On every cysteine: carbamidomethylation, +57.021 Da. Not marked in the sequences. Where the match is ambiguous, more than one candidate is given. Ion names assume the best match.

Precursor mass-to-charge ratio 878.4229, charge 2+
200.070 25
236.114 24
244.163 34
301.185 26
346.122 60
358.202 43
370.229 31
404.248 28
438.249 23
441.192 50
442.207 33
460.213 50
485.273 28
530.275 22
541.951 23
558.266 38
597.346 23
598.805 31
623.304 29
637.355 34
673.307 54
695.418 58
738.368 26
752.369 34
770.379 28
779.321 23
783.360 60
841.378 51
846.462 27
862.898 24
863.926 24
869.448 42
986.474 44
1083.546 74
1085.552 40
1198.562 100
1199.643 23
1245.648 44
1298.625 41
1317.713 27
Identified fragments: [(244.163, "y2"), (301.185, "y3"), (438.249, "y4"), (752.369, "y6"), (986.474, "y8"), (1083.546, "y9"), (1198.562, "y10"), (770.379, "y13 2+"), (346.122, "b3"), (558.266, "b5"), (673.307, "b6"), (441.192, "b4-H2O"), (530.275, "a5"), (460.213, "PSFQ internal")]
Sequence: N[Deamidated]TELVDPSFQWHGPK (near certain)
Matched intensity: 42%
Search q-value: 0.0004
Source protein: Zona pellucida-binding protein 1 (Zpbp, Q62522)
Location: 92-106
Precursor neutral mass: 1754.831 Da
Stretches of unproven order: N1-T2, L4-V5, S8-F9, Q10-W11, P14-K15

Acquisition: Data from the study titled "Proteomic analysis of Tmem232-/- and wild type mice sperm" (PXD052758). Species sampled: Mus musculus. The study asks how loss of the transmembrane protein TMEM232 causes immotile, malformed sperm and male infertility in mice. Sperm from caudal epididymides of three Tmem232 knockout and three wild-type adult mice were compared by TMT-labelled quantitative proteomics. Sample conditions: material: sperm from caudal epididymis; time: 8 weeks old; multiplexed genotypes: Tmem232 knockout and wild type. The proteins underwent trypsin digestion. The spectra were recorded on timsTOF Pro. Fragment peaks have been charge-reduced to 1+ wherever their charge could be determined.